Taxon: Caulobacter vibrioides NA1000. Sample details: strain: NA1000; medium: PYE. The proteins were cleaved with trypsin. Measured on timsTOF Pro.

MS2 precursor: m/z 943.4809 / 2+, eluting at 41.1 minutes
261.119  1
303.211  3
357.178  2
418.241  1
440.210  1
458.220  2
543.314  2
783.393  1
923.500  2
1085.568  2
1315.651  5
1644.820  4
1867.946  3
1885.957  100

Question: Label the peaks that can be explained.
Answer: 303.21 (y2), 357.18 (b3), 418.24 (y3), 440.21 (b4-H2O), 458.22 (b4), 783.39 (b7-H2O), 1085.57 (y8), 1315.65 (y10), 1644.82 (y13), 1885.96 (parent)

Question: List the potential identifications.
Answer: LQDTIETYYELVDKR
Certainty: secure

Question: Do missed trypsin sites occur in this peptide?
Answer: 1 (after K14).

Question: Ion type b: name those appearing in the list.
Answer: b3 and b4.

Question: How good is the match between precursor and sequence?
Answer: Calc. m/z 943.4807, error +0.2 ppm.

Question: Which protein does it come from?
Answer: 4-hydroxyphenylpyruvate dioxygenase (CCNA_02616, A0A0H3CB33), residues 264 to 278.